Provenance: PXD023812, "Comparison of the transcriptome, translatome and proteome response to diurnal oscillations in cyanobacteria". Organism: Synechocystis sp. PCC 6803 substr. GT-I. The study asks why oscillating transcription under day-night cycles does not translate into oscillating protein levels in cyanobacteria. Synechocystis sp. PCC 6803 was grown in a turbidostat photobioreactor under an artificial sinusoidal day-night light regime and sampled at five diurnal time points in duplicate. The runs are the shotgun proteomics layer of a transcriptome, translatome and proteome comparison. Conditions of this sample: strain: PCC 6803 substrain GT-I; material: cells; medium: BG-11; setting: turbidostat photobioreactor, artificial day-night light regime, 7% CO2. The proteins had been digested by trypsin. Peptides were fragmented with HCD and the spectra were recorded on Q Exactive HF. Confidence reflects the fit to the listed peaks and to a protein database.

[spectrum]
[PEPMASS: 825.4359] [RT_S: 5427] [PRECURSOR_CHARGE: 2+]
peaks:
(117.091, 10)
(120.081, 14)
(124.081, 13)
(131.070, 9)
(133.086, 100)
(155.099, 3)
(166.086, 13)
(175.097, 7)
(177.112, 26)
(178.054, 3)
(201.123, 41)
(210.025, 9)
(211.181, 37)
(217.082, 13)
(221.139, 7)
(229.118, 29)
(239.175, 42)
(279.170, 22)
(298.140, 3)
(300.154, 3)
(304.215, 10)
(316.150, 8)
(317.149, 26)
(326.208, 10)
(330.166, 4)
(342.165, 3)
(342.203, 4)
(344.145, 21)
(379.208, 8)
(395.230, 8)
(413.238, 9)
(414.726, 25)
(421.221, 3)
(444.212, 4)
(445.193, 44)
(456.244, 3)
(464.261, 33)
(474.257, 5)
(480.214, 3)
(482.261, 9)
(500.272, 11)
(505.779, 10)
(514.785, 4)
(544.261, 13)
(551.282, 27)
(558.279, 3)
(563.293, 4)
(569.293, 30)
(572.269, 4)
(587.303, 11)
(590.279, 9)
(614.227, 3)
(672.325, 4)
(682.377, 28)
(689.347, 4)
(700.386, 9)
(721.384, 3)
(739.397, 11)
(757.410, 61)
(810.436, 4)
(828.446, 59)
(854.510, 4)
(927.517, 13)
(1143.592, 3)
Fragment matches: 166.086 [y_1 +F], 279.170 [y_2 +L], 239.175 [b_2 +[Delta:H(2)C(2)]-LV], 326.208 [b_3 +S], 413.238 [b_4 +S], 500.272 [b_5 +S], 587.303 [b_6 +S], 700.386 [b_7 +L], 757.410 [b_8 +G], 828.446 [b_9 +A], 927.517 [b_10 +V], 1143.592 [b_12 +TD], 395.230 [b_4-H2O], 482.261 [b_5-H2O], 569.293 [b_6-H2O], 682.377 [b_7-H2O], 739.397 [b_8-H2O], 810.436 [b_9-H2O], 211.181 [a_2], 201.123 [internal SL], 217.082 [internal TD], 229.118 [internal DI], 298.140 [internal VTD-H2O], 316.150 [internal VTD], 330.166 [internal TDI], 342.203 [internal IDL], 344.145 [internal DID], 445.193 [internal TDID], 120.081 [imm F]
Best candidate: [Delta:H(2)C(2)]-LVSSSSLGAVTDIDLF 85%
PTMs: an acetaldehyde adduct on the N-terminus; Calculated mass: 1648.8560 Da; Error: +0.8 ppm; Bonds covered: 12 of 15; Neutral mass: 1648.857 Da; Order taken from the database: L1-V2, T11-D12, I13-D14